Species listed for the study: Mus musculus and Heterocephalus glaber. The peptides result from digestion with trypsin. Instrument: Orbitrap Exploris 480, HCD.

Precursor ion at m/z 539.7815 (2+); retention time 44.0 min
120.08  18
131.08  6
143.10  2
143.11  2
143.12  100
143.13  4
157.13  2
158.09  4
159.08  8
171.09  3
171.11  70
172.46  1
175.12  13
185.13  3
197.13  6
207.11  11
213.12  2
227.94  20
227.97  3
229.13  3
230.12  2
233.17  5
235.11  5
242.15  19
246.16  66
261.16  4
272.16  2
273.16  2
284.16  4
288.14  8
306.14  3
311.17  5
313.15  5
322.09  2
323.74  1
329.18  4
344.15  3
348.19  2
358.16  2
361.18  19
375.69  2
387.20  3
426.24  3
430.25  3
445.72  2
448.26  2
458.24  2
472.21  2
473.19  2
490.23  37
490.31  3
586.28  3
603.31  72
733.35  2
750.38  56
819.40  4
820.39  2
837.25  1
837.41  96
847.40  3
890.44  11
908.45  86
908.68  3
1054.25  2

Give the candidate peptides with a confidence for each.
GLASFLEDAR
Est. probability: 99%
Close rivals: n/a

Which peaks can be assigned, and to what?
ion	m/z
y1	175.12
y2	246.16
y3	361.18
y4	490.23
y5	603.31
y6	750.38
y6^2	375.69
y7	837.41
y8	908.45
b2	171.11
b3	242.15
b4	329.18
y1-NH3	158.09
y2-NH3	229.13
y3-NH3	344.15
y4-H2O	472.21
y5-NH3	586.28
y6-NH3	733.35
y7-H2O	819.40
y7-NH3	820.39
y8-H2O	890.44
y8-H2O^2	445.72
b4-H2O	311.17
b5-H2O	458.24
a2	143.12
int. AS-CO	131.08
int. LA-CO	157.13
int. AS	159.08
int. LA	185.13
int. SF-CO	207.11
int. FL-CO	233.17
int. SF	235.11
int. FL	261.16
int. LAS	272.16
int. ASF-H2O	288.14
int. ASF	306.14
int. LED	358.16
imm(F)	120.08

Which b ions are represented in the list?
b2, b3 and b4.